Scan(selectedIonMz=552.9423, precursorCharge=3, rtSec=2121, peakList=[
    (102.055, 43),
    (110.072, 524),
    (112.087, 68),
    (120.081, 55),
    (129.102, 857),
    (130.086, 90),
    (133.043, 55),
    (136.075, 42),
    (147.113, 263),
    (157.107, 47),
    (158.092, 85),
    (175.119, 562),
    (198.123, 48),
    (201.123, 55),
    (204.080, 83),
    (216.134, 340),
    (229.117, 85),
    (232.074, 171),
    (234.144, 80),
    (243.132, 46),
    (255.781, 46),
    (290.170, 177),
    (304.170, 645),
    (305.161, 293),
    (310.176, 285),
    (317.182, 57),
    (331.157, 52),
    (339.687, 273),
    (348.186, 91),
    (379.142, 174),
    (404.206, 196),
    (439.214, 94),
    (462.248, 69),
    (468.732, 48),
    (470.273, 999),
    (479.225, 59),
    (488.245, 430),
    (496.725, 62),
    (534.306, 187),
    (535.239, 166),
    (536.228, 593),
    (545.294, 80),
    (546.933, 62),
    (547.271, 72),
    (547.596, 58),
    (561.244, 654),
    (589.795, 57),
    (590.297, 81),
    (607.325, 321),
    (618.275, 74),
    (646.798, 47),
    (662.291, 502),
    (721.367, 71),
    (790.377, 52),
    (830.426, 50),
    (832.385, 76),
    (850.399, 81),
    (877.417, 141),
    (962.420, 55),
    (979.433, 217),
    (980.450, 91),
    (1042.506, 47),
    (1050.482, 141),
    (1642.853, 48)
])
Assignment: RVVDHAEENKMNSK
P(correct): 0.99
Mods: none; Chemical formula: C67H113N23O24S; Bonds covered: 10 of 13; Protein's organism: Homo sapiens; Neutral mass: 1655.805 Da
Peak identities: 102.055 Imm-E, 110.072 Imm-H, 112.087 Imm-R-NH3, 120.081 b2-NH3^2, 129.102 y1-H2O, 130.086 y1-NH3, 147.113 y1, 216.134 y2-H2O, 234.144 y2, 304.170 b5^2, 331.157 y3-NH3, 339.687 b6^2, 348.186 y3, 404.206 b7^2, 468.732 b8^2, 470.273 b4, 479.225 y4, 546.933 p-H2O^3, 547.271 p-NH3^3, 589.795 b10^2, 590.297 b5-NH3, 607.325 b5, 646.798 b11-NH3^2, 721.367 y6, 790.377 b7-NH3, 832.385 y7-H2O, 850.399 y7, 962.420 y8-NH3, 979.433 y8, 1050.482 b9

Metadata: The sample derives from Homo sapiens. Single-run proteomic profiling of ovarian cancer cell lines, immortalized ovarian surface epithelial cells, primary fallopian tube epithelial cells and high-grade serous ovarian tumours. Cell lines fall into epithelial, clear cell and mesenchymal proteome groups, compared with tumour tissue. Recorded for this sample: material: cell line; strain: PEO1. The proteins were cleaved with trypsin. Peptide fragmentation: HCD.